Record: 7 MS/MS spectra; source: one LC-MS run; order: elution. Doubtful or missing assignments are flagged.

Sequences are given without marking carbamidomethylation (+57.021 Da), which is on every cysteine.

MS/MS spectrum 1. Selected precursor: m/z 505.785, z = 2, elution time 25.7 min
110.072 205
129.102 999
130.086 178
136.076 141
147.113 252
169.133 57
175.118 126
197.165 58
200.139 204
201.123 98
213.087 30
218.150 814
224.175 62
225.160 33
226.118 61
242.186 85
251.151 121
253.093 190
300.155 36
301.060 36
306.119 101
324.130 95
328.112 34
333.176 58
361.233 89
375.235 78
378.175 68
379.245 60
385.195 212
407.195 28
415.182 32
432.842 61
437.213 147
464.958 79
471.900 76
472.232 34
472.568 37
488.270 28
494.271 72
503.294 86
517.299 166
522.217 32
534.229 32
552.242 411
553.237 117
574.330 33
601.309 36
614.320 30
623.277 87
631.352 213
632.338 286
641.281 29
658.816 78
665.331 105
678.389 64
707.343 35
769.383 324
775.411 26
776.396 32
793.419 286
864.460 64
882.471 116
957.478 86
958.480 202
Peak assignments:
| m/z | ion |
|---|---|
| 147.113 | y1 |
| 218.150 | y2 |
| 333.176 | y3 |
| 517.299 | y5 |
| 769.383 | y7 |
| 385.195 | y7^2 |
| 882.471 | y8 |
| 242.186 | b2 |
| 379.245 | b3 |
| 494.271 | b4 |
| 678.389 | b6 |
| 793.419 | b7 |
| 864.460 | b8 |
| 129.102 | y1-H2O |
| 130.086 | y1-NH3 |
| 200.139 | y2-H2O |
| 201.123 | y2-NH3 |
| 224.175 | b2-H2O |
| 225.160 | b2-NH3 |
| 361.233 | b3-H2O |
| 775.411 | b7-H2O |
| 776.396 | b7-NH3 |
| 251.151 | LH internal |
| 253.093 | HD internal |
| 300.155 | DAL internal |
| 324.130 | HDA internal |
| 415.182 | DALD internal |
| 437.213 | LHDA internal |
| 110.072 | immonium H |
Peptide: KLHDALDAK
Confidence: 0.99
Alternative assignments: nothing close
Theoretical neutral mass: 1009.5556 Da | From protein: Fumarate hydratase, mitochondrial (FH, P07954) | Organism: Homo sapiens
Likely also present: VPNDKYYGAQTVR, charge 3, m/z 504.26; its peaks: y1 175.118, y3 375.235, y4 503.294, y5 574.330, y6 631.352, y8 957.478

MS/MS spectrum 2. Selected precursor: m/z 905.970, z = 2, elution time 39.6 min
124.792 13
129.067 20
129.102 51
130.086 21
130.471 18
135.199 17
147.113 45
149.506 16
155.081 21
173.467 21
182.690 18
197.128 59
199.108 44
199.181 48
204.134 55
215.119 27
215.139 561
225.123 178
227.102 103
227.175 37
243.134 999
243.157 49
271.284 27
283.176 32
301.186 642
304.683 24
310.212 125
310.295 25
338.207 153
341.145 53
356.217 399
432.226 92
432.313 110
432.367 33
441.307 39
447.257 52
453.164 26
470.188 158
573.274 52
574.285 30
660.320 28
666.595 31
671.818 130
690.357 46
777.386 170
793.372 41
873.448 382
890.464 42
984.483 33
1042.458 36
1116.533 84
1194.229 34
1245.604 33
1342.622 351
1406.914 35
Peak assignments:
| m/z | ion |
|---|---|
| 147.113 | y1 |
| 204.134 | y2 |
| 301.186 | y3 |
| 432.226 | y4 |
| 873.448 | y9 |
| 1116.533 | y11 |
| 1342.622 | y13 |
| 671.818 | y13^2 |
| 243.134 | b2 |
| 356.217 | b3 |
| 129.102 | y1-H2O |
| 130.086 | y1-NH3 |
| 283.176 | y3-H2O |
| 984.483 | y10-H2O |
| 225.123 | b2-H2O |
| 338.207 | b3-H2O |
| 215.139 | a2 |
| 155.081 | PG internal |
| 199.108 | PE-CO internal |
| 199.181 | LI-CO internal |
| 227.102 | PE internal |
| 227.175 | LI internal |
| 341.145 | PEN internal |
| 470.188 | PENE internal |
Peptide: ELILPENEPGSSIMPGK
Confidence: 0.99
Alternative assignments: nothing close
Theoretical neutral mass: 1809.9183 Da | From protein: Fumarate hydratase, mitochondrial (FH, P07954) | Organism: Homo sapiens

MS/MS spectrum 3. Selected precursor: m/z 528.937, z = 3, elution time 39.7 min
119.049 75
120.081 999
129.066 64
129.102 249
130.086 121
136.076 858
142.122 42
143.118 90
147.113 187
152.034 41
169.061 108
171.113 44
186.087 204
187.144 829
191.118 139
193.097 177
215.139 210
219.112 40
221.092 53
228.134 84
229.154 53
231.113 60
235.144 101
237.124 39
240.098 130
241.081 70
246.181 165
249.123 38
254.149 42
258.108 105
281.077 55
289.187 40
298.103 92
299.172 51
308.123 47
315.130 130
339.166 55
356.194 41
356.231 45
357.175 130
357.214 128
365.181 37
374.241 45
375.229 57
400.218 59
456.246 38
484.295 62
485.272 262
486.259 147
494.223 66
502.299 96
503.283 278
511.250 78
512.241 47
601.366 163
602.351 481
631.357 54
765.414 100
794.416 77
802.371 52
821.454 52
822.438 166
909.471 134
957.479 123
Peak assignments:
| m/z | ion |
|---|---|
| 147.113 | y1 |
| 246.181 | y2 |
| 374.241 | y3 |
| 503.283 | y4 |
| 602.351 | y5 |
| 765.414 | y6 |
| 822.438 | y7 |
| 909.471 | y8 |
| 215.139 | b2 |
| 400.218 | b4 |
| 129.102 | y1-H2O |
| 130.086 | y1-NH3 |
| 229.154 | y2-NH3 |
| 356.231 | y3-H2O |
| 357.214 | y3-NH3 |
| 485.272 | y4-H2O |
| 486.259 | y4-NH3 |
| 254.149 | b3-H2O |
| 511.250 | b5-H2O |
| 512.241 | b5-NH3 |
| 802.371 | b8-H2O |
| 187.144 | a2 |
| 143.118 | LG-CO internal |
| 171.113 | LG internal |
| 186.087 | GQ internal |
| 193.097 | GY-CO internal |
| 221.092 | GY internal |
| 228.134 | QV internal |
| 240.098 | QE-H2O internal |
| 258.108 | QE internal |
| 299.172 | LGQ internal |
| 308.123 | SGY internal |
| 315.130 | GQE internal |
| 357.175 | VQ[Deamidated]Q internal |
| 456.246 | VQ[Deamidated]QV internal |
| 120.081 | immonium F |
| 136.076 | immonium Y |
Peptide: TLGQEFSGYVQ[Deamidated]QVK
Confidence: 0.85
Alternative assignments: TLGQEFSGYVQQ[Deamidated]VK (0.15)
These differ only in where the modification sits.
Theoretical neutral mass: 1583.7831 Da | From protein: Fumarate hydratase, mitochondrial (FH, P07954) | Organism: Homo sapiens

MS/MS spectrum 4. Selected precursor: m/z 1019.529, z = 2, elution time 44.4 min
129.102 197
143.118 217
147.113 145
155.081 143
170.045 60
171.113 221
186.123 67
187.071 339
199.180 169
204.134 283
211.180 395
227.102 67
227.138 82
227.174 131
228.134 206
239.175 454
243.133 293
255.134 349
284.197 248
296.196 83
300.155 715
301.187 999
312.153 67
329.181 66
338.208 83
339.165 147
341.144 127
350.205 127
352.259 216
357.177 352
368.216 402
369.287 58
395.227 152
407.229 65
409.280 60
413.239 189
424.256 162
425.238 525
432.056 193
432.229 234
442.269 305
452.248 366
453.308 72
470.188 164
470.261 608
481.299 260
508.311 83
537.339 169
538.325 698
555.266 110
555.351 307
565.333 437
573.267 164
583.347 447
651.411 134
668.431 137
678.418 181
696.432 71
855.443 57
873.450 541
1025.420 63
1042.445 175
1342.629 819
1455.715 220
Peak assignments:
| m/z | ion |
|---|---|
| 147.113 | y1 |
| 204.134 | y2 |
| 301.187 | y3 |
| 432.229 | y4 |
| 873.450 | y9 |
| 1342.629 | y13 |
| 1455.715 | y14 |
| 171.113 | b2 |
| 228.134 | b3 |
| 357.177 | b4 |
| 470.261 | b5 |
| 583.347 | b6 |
| 696.432 | b7 |
| 129.102 | y1-H2O |
| 186.123 | y2-H2O |
| 855.443 | y9-H2O |
| 339.165 | b4-H2O |
| 452.248 | b5-H2O |
| 565.333 | b6-H2O |
| 678.418 | b7-H2O |
| 143.118 | a2 |
| 329.181 | a4 |
| 442.269 | a5 |
| 555.351 | a6 |
| 668.431 | a7 |
| 155.081 | PG internal |
| 187.071 | GE internal |
| 199.180 | LI-CO internal |
| 227.102 | PE internal |
| 227.174 | LI internal |
| 243.133 | EL internal |
| 300.155 | LGE internal |
| 341.144 | PEN internal |
| 413.239 | LGEL internal |
| 470.188 | PENE internal |
| 573.267 | PGSSIM internal |
Peptide: GLGELILPENEPGSSIMPGK
Confidence: 0.99
Alternative assignments: nothing close
Theoretical neutral mass: 2037.0452 Da | From protein: Fumarate hydratase, mitochondrial (FH, P07954) | Organism: Homo sapiens

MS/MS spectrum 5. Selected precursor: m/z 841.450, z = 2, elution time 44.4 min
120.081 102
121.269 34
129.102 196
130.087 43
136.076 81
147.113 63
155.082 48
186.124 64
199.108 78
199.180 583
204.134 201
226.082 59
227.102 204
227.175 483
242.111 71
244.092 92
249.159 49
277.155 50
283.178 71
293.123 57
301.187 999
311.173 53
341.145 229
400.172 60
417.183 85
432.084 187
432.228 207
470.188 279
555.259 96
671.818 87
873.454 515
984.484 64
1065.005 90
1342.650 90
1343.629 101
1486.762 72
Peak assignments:
| m/z | ion |
|---|---|
| 147.113 | y1 |
| 204.134 | y2 |
| 301.187 | y3 |
| 432.228 | y4 |
| 873.454 | y9 |
| 671.818 | y13^2 |
| 227.175 | b2 |
| 129.102 | y1-H2O |
| 130.087 | y1-NH3 |
| 186.124 | y2-H2O |
| 283.178 | y3-H2O |
| 984.484 | y10-H2O |
| 199.180 | a2 |
| 155.082 | PG internal |
| 199.108 | PE-CO internal |
| 226.082 | EN-H2O internal |
| 227.102 | PE internal |
| 242.111 | PGS internal |
| 244.092 | EN internal |
| 341.145 | PEN internal |
| 470.188 | PENE internal |
Peptide: LILPENEPGSSIMPGK
Confidence: 0.90
Alternative assignments: nothing close
Theoretical neutral mass: 1680.8757 Da | From protein: Fumarate hydratase, mitochondrial (FH, P07954) | Organism: Homo sapiens

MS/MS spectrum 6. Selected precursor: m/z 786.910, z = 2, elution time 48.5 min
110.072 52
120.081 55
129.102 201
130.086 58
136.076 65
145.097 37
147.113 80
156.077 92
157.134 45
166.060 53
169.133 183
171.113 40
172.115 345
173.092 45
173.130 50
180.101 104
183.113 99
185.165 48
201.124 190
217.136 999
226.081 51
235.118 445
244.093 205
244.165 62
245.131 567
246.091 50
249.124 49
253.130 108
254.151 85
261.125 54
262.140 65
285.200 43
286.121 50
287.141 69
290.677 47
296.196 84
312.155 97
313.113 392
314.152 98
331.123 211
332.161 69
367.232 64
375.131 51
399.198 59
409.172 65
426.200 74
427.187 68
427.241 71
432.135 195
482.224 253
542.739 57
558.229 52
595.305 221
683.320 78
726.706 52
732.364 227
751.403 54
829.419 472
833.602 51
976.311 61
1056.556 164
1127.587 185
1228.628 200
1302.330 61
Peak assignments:
| m/z | ion |
|---|---|
| 147.113 | y1 |
| 262.140 | y2 |
| 482.224 | y4 |
| 595.305 | y5 |
| 732.364 | y6 |
| 829.419 | y7 |
| 1056.556 | y9 |
| 1127.587 | y10 |
| 1228.628 | y11 |
| 245.131 | b2 |
| 129.102 | y1-H2O |
| 130.086 | y1-NH3 |
| 427.241 | b4-H2O |
| 217.136 | a2 |
| 145.097 | TA-CO internal |
| 171.113 | IG internal |
| 173.092 | TA internal |
| 173.130 | VT-CO internal |
| 183.113 | VT-H2O internal |
| 201.124 | VT internal |
| 235.118 | PH internal |
| 110.072 | immonium H |
| 136.076 | immonium Y |
Peptide: MLVTALNPHIGYDK isolated at M+1
Confidence: 0.90
Alternative assignments: nothing close
Theoretical neutral mass: 1570.8177 Da | From protein: Fumarate hydratase, mitochondrial (FH, P07954) | Organism: Homo sapiens

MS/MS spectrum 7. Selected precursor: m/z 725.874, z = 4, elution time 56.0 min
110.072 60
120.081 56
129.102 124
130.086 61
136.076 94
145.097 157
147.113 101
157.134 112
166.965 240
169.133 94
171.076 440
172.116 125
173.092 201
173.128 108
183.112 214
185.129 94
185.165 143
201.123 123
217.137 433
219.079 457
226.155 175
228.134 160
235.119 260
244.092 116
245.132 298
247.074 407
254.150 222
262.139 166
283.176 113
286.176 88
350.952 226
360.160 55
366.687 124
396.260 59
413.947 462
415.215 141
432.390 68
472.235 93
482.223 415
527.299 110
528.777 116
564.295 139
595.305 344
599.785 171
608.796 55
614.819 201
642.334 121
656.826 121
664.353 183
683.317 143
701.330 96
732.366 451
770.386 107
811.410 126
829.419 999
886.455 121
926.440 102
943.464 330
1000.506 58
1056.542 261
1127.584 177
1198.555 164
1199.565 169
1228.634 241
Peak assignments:
| m/z | ion |
|---|---|
| 147.113 | y1 |
| 262.139 | y2 |
| 482.223 | y4 |
| 595.305 | y5 |
| 732.366 | y6 |
| 366.687 | y6^2 |
| 829.419 | y7 |
| 415.215 | y7^2 |
| 943.464 | y8 |
| 472.235 | y8^2 |
| 1056.542 | y9 |
| 528.777 | y9^2 |
| 1127.584 | y10 |
| 564.295 | y10^2 |
| 1228.634 | y11 |
| 614.819 | y11^2 |
| 664.353 | y12^2 |
| 129.102 | y1-H2O |
| 130.086 | y1-NH3 |
| 811.410 | y7-H2O |
| 926.440 | y8-NH3 |
| 1199.565 | b10-NH3 |
| 656.826 | b11-NH3^2 |
| 145.097 | TA-CO internal |
| 157.134 | AL-CO internal |
| 173.092 | TA internal |
| 173.128 | SL-CO internal |
| 183.112 | SL-H2O internal |
| 185.129 | AL internal |
| 201.123 | SL internal |
| 217.137 | LM-CO internal |
| 219.079 | MN[Deamidated]-CO internal |
| 228.134 | IN internal |
| 235.119 | PH internal |
| 245.132 | LM internal |
| 247.074 | MN[Deamidated] internal |
| 286.176 | TAL internal |
| 360.160 | LMN[Deamidated] internal |
| 683.317 | PHIGYD internal |
| 110.072 | immonium H |
| 136.076 | immonium Y |
Peptide: ERINKLMN[Deamidated]ESLMLVTALNPHIGYDK
Confidence: 0.55
Alternative assignments: ERIN[Deamidated]KLMNESLMLVTALNPHIGYDK (0.35)
These differ only in where the modification sits.
From protein: Fumarate hydratase, mitochondrial (FH, P07954) | Organism: Homo sapiens

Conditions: Source organism: Homo sapiens. Frag. method: HCD.